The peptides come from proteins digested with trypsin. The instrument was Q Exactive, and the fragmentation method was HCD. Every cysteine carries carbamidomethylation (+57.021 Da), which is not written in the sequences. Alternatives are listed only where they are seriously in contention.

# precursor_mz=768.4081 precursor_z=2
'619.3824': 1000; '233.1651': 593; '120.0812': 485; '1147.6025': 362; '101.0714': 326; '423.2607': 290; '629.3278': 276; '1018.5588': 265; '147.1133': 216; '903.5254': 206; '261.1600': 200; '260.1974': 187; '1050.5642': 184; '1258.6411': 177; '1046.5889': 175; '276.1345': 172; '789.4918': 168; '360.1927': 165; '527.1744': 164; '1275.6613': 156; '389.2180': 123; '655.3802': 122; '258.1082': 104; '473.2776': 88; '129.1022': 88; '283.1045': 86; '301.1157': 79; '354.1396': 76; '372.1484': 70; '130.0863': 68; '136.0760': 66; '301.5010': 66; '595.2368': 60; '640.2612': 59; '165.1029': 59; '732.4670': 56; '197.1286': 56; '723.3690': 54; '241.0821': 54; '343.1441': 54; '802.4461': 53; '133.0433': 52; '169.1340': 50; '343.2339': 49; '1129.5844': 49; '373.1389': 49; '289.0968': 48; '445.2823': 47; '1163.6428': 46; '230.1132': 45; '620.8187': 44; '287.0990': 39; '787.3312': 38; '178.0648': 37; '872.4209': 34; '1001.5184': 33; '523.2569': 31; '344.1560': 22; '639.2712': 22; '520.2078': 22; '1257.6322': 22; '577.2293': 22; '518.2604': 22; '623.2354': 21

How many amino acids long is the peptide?
Length: 13 residues.

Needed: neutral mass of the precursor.
1534.802 Da, where the mass equals 2 times (m/z − 1.00728).

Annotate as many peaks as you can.
| m/z | ion |
|---|---|
| 101.0714 | imm(Q) |
| 120.0812 | imm(F) |
| 129.1022 | y1-H2O |
| 130.0863 | y1-NH3 |
| 136.0760 | imm(Y) |
| 147.1133 | y1 |
| 169.1340 | internal PV-CO |
| 197.1286 | internal PV |
| 230.1132 | internal QE-CO |
| 233.1651 | a2 |
| 258.1082 | internal QE |
| 260.1974 | y2 |
| 261.1600 | b2 |
| 276.1345 | internal FQ |
| 287.0990 | internal DNG |
| 360.1927 | internal PVY |
| 373.1389 | internal QED |
| 389.2180 | b3 |
| 423.2607 | y3 |
| 473.2776 | internal LPVY |
| 518.2604 | b4 |
| 520.2078 | internal FQED |
| 619.3824 | y5 |
| 629.3278 | y11-H2O^2 |
| 732.4670 | y6 |
| 787.3312 | b7-NH3 |
| 789.4918 | y7 |
| 903.5254 | y8 |
| 1018.5588 | y9 |
| 1129.5844 | y10-H2O |
| 1147.6025 | y10 |
| 1258.6411 | y11-NH3 |
| 1275.6613 | y11 |

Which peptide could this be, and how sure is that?
LFQEDNGLPVYLK (0.90); alternatively LFQEDNGIPVYLK (0.05)
These differ only by I and L, which have the same mass.

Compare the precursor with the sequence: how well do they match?
Expected m/z 768.4088; deviation -1.0 ppm.

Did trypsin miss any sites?
None.

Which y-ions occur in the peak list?
y1, y2, y3, y5, y6, y7, y8, y9, y10 and y11.

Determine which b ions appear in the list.
b2, b3 and b4.